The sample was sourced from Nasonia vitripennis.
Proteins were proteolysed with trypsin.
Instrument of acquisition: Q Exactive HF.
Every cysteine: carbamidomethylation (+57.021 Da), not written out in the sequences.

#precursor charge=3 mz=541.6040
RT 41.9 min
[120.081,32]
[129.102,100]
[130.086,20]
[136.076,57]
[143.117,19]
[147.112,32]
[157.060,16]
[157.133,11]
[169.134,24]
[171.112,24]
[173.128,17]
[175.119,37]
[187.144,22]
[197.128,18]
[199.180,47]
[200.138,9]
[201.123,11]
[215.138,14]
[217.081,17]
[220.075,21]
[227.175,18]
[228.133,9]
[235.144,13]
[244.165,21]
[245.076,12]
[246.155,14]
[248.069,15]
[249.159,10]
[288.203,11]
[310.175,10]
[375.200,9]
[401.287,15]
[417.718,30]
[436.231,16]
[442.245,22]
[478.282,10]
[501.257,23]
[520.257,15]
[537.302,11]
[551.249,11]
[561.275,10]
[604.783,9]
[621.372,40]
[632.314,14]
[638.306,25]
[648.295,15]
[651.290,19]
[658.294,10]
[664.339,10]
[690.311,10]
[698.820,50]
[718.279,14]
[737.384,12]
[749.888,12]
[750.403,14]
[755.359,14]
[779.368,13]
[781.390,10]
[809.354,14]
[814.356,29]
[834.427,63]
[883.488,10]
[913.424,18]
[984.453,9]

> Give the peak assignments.
175.119 y1 +R | 436.231 y3 +FN | 664.339 y5 +ID | 779.368 y6 +D | 604.783 y10^2 | 648.295 y11^2 +S | 698.820 y12^2 +T | 755.359 y13^2 +L | 227.175 b2 +IL | 690.311 y12-17^2 | 199.180 a2 | 120.081 Imm-F

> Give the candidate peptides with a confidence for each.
{"ILTSEGDKDIDFNR": 0.99}

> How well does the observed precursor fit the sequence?
m/z (calc) = 541.6055; error = -2.8 ppm.

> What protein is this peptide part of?
Translation initiation factor eIF2B subunit beta (100116522, A0A7M7G2X7), residues 109 to 122.

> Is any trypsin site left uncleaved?
missed=1; after K8.

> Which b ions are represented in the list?
b2.